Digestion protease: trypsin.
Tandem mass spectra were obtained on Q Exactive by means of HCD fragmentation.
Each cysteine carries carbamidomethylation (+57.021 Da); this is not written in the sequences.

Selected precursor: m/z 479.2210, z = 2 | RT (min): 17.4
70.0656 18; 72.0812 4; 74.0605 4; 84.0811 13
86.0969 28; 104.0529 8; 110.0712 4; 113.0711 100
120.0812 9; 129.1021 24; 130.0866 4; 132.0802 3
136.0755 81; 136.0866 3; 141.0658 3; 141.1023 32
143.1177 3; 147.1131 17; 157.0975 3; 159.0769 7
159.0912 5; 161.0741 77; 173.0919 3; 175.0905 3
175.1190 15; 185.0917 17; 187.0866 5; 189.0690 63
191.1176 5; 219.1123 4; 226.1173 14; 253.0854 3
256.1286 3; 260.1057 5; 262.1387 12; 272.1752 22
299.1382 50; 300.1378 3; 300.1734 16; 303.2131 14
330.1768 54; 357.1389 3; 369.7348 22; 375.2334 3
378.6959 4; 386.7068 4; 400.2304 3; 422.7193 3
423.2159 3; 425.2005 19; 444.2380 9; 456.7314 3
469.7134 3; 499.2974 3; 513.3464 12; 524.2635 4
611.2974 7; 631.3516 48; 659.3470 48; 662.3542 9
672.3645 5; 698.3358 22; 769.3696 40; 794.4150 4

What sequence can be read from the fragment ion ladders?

The precursor is at m/z 479.2210, its charge is 2+, and its neutral mass is 956.427 Da.

From the C-terminus, the y series, with water plus one proton (19.018) as its origin:
y1 147.1131: +128.0953 = K
y2 262.1387: +115.0256 = D
y3 425.2005: +163.0618 = Y
y4 524.2635: +99.0630 = V
y5 611.2974: +87.0339 = S
y6 698.3358: +87.0384 = S
y7 769.3696: +71.0338 = A
Final y -> MH+: 188.07 = maybe G + M, or S + T; order not shown

b series from the N-terminal end, starting value H+ (1.007):
b2 189.0690: +188.0617 = maybe G + M, or S + T; order not shown
b3 260.1057: +71.0367 = A

That gives {188.0617}ASSVYDK; these steps do not settle the rest.

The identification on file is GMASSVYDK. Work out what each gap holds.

188.0617: GM, 188.062 by calculation
Whole peptide: calculated 956.427 Da, measured 956.427.

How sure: high, 99%
Assignments: {"Imm-V": 72.08, "Imm-K-NH3": 84.08, "Imm-M": 104.05, "y1-H2O": 129.10, "y1-NH3": 130.09, "Imm-Y": 136.08, "y1": 147.11, "a2": 161.07, "b2": 189.07, "b3": 260.11, "y2": 262.14, "y3": 425.20, "y4": 524.26, "y5": 611.30, "y6": 698.34, "y7": 769.37}